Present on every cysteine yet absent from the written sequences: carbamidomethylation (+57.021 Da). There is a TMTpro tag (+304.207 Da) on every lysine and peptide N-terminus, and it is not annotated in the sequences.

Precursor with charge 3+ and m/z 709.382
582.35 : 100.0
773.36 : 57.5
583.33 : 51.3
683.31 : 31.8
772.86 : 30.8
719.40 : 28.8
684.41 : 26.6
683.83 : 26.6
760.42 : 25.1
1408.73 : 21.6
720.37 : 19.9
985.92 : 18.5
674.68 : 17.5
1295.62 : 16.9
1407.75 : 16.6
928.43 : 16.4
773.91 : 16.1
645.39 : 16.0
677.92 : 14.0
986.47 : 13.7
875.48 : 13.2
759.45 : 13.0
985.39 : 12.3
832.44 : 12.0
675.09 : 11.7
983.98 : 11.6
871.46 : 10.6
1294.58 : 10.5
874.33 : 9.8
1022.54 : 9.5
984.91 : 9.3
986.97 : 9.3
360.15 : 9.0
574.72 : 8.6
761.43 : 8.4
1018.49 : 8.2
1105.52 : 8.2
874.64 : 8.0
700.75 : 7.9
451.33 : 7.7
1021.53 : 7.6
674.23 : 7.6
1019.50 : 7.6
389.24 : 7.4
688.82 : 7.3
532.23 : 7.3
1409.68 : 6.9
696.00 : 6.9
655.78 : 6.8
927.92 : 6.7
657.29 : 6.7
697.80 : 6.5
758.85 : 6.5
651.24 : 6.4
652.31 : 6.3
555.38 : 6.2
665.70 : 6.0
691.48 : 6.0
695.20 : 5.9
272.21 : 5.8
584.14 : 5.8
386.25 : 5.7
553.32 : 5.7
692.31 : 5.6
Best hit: NLIDGGFSGEIHPVNPR (high, 99%)
PTMs: only the fixed ones; Elemental formula: C88[13C]7H149N25[15N]2O28; Calculated mass: 2125.1241 Da; Matched intensity: 42%; Bond coverage: 10 of 16; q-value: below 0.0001; Protein's organism: Streptomyces formicae
Ions assigned:
582.35 : 100.0 y5
773.36 : 57.5 b12²⁺
583.33 : 51.3 unassigned
683.31 : 31.8 unassigned
772.86 : 30.8 unassigned
719.40 : 28.8 y6
684.41 : 26.6 unassigned
683.83 : 26.6 y13²⁺
760.42 : 25.1 b4
1408.73 : 21.6 unassigned
720.37 : 19.9 unassigned
985.92 : 18.5 unassigned
674.68 : 17.5 unassigned
1295.62 : 16.9 unassigned
1407.75 : 16.6 b11
928.43 : 16.4 b15²⁺
773.91 : 16.1 unassigned
645.39 : 16.0 b3
677.92 : 14.0 unassigned
986.47 : 13.7 unassigned
875.48 : 13.2 unassigned
759.45 : 13.0 unassigned
985.39 : 12.3 unassigned
832.44 : 12.0 y7
675.09 : 11.7 unassigned
983.98 : 11.6 unassigned
871.46 : 10.6 b14²⁺
1294.58 : 10.5 b10
874.33 : 9.8 unassigned
1022.54 : 9.5 unassigned
984.91 : 9.3 unassigned
986.97 : 9.3 unassigned
360.15 : 9.0 y6²⁺
574.72 : 8.6 unassigned
761.43 : 8.4 b4+i
1018.49 : 8.2 y9
1105.52 : 8.2 y10
874.64 : 8.0 unassigned
700.75 : 7.9 unassigned
451.33 : 7.7 unassigned
1021.53 : 7.6 b7
674.23 : 7.6 unassigned
1019.50 : 7.6 unassigned
389.24 : 7.4 unassigned
688.82 : 7.3 unassigned
532.23 : 7.3 unassigned
1409.68 : 6.9 unassigned
696.00 : 6.9 unassigned
655.78 : 6.8 y12²⁺
927.92 : 6.7 unassigned
657.29 : 6.7 unassigned
697.80 : 6.5 unassigned
758.85 : 6.5 unassigned
651.24 : 6.4 unassigned
652.31 : 6.3 unassigned
555.38 : 6.2 unassigned
665.70 : 6.0 unassigned
691.48 : 6.0 unassigned
695.20 : 5.9 unassigned
272.21 : 5.8 y2
584.14 : 5.8 unassigned
386.25 : 5.7 y3
553.32 : 5.7 y10²⁺
692.31 : 5.6 unassigned

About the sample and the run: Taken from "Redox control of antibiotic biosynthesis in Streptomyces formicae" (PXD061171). Biological source: Streptomyces formicae. Sample details: material: whole-cell biomass; medium: SFM agar; time: 5 days growth. Cleavage enzyme: trypsin. For these measurements the instrument was Orbitrap Eclipse and fragmentation was done by CID. Fragment tolerance: 0.5 m/z.